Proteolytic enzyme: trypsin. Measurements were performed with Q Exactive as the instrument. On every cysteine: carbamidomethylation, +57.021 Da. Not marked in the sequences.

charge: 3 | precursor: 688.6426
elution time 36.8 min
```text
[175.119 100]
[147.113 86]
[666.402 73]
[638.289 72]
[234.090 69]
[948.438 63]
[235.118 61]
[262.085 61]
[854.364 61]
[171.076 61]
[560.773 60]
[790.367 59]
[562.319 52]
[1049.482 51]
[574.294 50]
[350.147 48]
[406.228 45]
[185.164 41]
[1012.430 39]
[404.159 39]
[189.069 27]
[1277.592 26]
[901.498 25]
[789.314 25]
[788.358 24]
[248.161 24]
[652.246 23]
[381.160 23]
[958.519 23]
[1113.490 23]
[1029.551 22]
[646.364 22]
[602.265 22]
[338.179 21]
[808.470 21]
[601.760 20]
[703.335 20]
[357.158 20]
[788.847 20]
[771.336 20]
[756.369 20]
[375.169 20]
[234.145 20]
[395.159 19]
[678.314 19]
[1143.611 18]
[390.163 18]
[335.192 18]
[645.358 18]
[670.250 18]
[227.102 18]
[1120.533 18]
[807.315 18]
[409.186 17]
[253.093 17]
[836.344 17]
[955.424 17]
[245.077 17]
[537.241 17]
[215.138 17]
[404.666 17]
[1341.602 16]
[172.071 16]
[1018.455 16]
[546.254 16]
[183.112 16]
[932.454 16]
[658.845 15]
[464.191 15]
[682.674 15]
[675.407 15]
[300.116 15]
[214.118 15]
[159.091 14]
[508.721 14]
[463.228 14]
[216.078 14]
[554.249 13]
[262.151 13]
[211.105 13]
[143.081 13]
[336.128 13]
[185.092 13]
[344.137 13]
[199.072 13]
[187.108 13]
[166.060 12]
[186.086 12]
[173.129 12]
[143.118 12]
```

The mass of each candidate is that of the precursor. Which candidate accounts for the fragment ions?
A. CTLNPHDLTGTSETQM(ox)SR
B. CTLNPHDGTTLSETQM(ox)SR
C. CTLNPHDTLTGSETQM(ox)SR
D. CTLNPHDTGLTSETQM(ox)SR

Choice A, CTLNPHDLTGTSETQM(ox)SR. Matched b and y ions per candidate: 13 for A, 10 for B, 11 for C and 11 for D.

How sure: 0.99
Fragment ions:
175.119 → y1
234.090 → a2
262.085 → b2
262.151 → y2
350.147 → int PHD
357.158 → b3-H2O
375.169 → b3
409.186 → y3
463.228 → int PHDL
464.191 → int NPHD
537.241 → y4
546.254 → b10-H2O^2+
574.294 → y5-CH4SO
638.289 → y5
703.335 → y6-CH4SO
788.358 → y14^2+
790.367 → y7-CH4SO
836.344 → y7-H2O
854.364 → y7
948.438 → y9-CH4SO
955.424 → y8
1012.430 → y9
1049.482 → y10-CH4SO
1113.490 → y10
1277.592 → y12-CH4SO
1341.602 → y12